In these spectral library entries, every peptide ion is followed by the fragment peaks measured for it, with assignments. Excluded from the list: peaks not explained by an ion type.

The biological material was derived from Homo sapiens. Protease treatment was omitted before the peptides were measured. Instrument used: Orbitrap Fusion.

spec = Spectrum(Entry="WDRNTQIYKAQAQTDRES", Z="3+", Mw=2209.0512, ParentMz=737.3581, peak_list=[(136.075,3,"Y immonium"),(292.165,2,"int YK"),(391.194,3,"y(3)"),(607.265,3,"y(5)"),(673.306,1,"b(5)"),(735.325,7,"y(6)"),(801.363,14,"b(6)"),(806.364,17,"y(7)"),(886.451,10,"a(7)"),(914.446,17,"b(7)"),(917.392,2,"y(8)-NH3"),(934.422,14,"y(8)"),(1005.458,28,"y(9)"),(1049.509,4,"a(8)"),(1077.509,20,"b(8)"),(1133.553,13,"y(10)"),(1205.599,2,"b(9)"),(1258.633,7,"b(10)-H2O"),(1276.642,14,"b(10)"),(1296.617,5,"y(11)"),(1404.697,3,"b(11)"),(1908.954,5,"y(16)"),(2105.015,2,"b(17)"),(2210.053,100,"prec")])
Posterior probability: 99%

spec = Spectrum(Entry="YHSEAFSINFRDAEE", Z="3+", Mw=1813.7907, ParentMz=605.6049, peak_list=[(102.054,5,"E immonium"),(110.071,6,"H immonium"),(120.081,15,"F immonium"),(130.049,7,"y(1)-H2O"),(148.060,21,"y(1)"),(225.098,2,"int HS"),(259.091,3,"y(2)-H2O"),(273.135,3,"a(2)"),(301.129,32,"b(2)"),(370.152,3,"b(3)-H2O"),(388.161,4,"b(3)"),(411.674,3,"b(7)++"),(570.235,3,"b(5)-H2O"),(588.240,20,"b(5)"),(619.272,4,"y(5)"),(735.306,22,"b(6)"),(748.327,3,"y(6)-H2O"),(766.337,25,"y(6)"),(804.331,34,"b(7)-H2O"),(822.342,28,"b(7)"),(834.377,4,"b(14)++"),(862.365,5,"y(7)-H2O"),(863.355,9,"y(7)-NH3"),(880.379,100,"y(7)"),(993.464,13,"y(8)"),(1080.496,9,"y(9)")])
Posterior probability: 99%

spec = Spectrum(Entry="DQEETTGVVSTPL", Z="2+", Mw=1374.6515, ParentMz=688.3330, peak_list=[(226.082,1,"b(2)-H2O"),(227.066,2,"b(2)-NH3"),(229.155,100,"y(2)"),(241.081,1,"int EE-H2O"),(244.092,9,"b(2)"),(259.092,1,"int EE"),(312.191,4,"y(3)-H2O"),(330.202,7,"y(3)"),(356.108,1,"b(3)-NH3"),(359.191,1,"int TTGV"),(373.135,6,"b(3)"),(485.150,1,"b(4)-NH3"),(502.178,2,"b(4)"),(516.303,1,"y(5)"),(603.226,3,"b(5)"),(686.260,2,"b(6)-H2O"),(743.283,5,"b(7)-H2O"),(761.297,5,"b(7)"),(842.351,13,"b(8)-H2O"),(860.364,15,"b(8)"),(941.423,2,"b(9)-H2O"),(959.430,2,"b(9)"),(1028.461,1,"b(10)-H2O")])
Posterior probability: 99%